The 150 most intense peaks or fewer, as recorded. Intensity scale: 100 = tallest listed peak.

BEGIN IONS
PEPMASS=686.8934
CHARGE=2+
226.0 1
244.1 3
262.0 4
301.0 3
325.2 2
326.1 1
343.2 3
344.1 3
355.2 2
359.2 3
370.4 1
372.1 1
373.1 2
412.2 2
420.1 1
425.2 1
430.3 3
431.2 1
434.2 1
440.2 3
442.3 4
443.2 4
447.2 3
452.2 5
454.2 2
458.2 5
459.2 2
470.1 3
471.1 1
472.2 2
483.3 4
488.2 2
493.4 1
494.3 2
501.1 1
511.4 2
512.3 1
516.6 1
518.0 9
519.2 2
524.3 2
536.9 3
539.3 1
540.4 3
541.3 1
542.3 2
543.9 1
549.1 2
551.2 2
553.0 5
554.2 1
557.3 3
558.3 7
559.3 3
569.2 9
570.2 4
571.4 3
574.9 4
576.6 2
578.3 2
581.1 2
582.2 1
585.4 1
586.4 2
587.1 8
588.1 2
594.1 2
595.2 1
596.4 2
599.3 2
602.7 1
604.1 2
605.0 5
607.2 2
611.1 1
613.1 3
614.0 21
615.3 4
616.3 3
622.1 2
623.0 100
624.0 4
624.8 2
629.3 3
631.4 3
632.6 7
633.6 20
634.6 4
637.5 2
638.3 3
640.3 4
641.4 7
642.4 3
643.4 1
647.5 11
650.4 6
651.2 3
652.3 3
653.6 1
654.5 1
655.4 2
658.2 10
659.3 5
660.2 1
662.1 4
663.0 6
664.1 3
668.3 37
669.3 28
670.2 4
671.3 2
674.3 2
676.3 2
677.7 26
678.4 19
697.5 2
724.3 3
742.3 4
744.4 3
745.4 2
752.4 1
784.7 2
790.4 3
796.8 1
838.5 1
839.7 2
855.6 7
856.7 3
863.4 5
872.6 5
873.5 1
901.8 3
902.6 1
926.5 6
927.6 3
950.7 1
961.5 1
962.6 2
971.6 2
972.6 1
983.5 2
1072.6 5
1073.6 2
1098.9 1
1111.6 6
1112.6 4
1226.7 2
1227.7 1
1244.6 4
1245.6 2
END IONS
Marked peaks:
623.0,y_12^2
677.7,precursor-H2O^2
614.0,b_12^2 or y_12-H2O^2
926.5,b_9
1111.6,b_11
872.6,y_8
1072.6,y_10
742.3,b_7
1112.6,b_11 isotope
1244.6,y_12
631.4,y_6
744.4,y_7
629.3,b_6
724.3,b_7-H2O
927.6,b_9 isotope
244.1,y_2-H2O
447.2,y_4
430.3,y_4-NH3
745.4,y_7 isotope
1245.6,y_12 isotope
1073.6,y_10 isotope
873.5,y_8 isotope
Rank 1: KGDTVQIIAGKDK (0.99)
Mods: none
Elemental formula: C59H105N17O20
Error: +0.0 ppm
Explained intensity: 32%
Backbone bonds with an ion: 7 of 12
Organism: Chlamydomonas reinhardtii

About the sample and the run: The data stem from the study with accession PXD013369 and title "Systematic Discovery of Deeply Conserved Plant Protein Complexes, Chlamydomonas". Sample source (organism): Chlamydomonas reinhardtii. Experimental condition: run type: fraction series; strain: UTEX 2337 (cell wall-less); material: whole cells; extract: nuclear extract (CelLytic PN kit); method: size exclusion fractionation (BioSep-SEC-s4000), Orbitrap Fusion; fraction: 14. The enzyme used for digestion was trypsin. Expect fragment mass errors of up to 0.5 m/z.